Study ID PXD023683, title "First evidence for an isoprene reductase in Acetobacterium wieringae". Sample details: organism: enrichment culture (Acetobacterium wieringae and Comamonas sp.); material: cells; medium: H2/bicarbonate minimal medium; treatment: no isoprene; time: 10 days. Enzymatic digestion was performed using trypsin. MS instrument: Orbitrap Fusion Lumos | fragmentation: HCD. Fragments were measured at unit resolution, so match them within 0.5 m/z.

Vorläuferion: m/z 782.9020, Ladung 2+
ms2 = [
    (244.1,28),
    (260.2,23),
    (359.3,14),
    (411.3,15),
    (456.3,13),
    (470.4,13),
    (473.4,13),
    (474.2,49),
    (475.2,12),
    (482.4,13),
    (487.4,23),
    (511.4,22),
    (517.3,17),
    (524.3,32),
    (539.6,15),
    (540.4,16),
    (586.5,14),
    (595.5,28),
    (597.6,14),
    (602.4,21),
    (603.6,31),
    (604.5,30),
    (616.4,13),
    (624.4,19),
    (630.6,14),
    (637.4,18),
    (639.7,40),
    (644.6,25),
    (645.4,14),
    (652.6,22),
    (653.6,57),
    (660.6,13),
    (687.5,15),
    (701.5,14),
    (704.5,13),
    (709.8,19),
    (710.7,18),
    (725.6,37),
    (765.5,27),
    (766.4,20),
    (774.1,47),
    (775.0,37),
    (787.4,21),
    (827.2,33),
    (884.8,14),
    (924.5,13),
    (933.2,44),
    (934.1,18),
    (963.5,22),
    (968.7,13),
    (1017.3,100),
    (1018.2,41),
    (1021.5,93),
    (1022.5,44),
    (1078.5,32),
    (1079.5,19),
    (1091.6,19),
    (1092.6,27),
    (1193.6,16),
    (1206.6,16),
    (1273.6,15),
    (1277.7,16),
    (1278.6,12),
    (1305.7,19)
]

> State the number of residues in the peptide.
13 residues in total.

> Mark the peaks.
260.2 = y2, 487.4 = y4, 1091.6 = y9, 725.6 = y12++, 474.2 = b4, 1078.5 = b9, 1305.7 = b11, 653.6 = b11++, 470.4 = y4-NH3, 456.3 = b4-H2O, 244.1 = a2, 359.3 = y3 or b3, 482.4 = y8++ or b8++, 602.4 = b5 or y5, 963.5 = y8 or b8, 1206.6 = b10 or y10, 774.1 = parent-H2O++, 475.2 = b4 13C, 1079.5 = b9 13C

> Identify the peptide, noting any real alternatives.
DRSDKPYTDQVIK (confident, 99%)

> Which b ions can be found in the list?
b4, b9 and b11.

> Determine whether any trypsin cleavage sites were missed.
Total missed: 1 (after R2).

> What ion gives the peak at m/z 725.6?
At m/z 725.6: y12++, corresponding to the last 12 residues (RSDKPYTDQVIK), charge 2+.

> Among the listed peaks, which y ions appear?
y2, y4, y9 and y12.